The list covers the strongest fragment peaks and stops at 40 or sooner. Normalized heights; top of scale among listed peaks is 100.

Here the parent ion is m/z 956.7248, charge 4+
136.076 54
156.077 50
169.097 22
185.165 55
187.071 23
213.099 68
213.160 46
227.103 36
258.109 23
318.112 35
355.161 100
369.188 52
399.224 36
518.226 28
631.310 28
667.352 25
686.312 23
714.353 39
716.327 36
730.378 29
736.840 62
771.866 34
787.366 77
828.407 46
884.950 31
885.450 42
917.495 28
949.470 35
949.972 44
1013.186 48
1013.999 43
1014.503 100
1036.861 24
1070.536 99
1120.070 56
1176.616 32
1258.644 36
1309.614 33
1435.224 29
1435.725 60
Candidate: VLGEMGEAPAPEQYLVLEELIDMNQHHLNALGVGH, 99%
Modified residues: none
Precursor mass error: -0.2 ppm
Organism: Homo sapiens
Measured neutral mass: 3822.870 Da
Identified fragments: imm Y 136.08; y1 156.08; internal-AP 169.10; a2 185.17; internal-GE 187.07; y2 213.10; b2 213.16; internal-PE 227.10; internal-EQ 258.11; internal-GEM 318.11; internal-PEQ 355.16; y4 369.19; b4 399.22; internal-PEQY 518.23; internal-PEQYL 631.31; y7 667.35; internal-PAPEQY 686.31; y13^2 714.35; b7 716.33; internal-PEQYLV 730.38; y14^2 771.87; b8 787.37; y15^2 828.41; y16^2 884.95; y16^2 isotope 885.45; y9 917.50; y17^2 949.47; y17^2 isotope 949.97; y27^3 1013.19; y18^2 1014.00; y18^2 isotope 1014.50; y28^3 1036.86; y19^2 1070.54; y20^2 1120.07; y21^2 1176.62; b13 1309.61; y25^2 1435.22; y25^2 isotope 1435.73

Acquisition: The sample material stems from Homo sapiens. Fragmentation mode: HCD.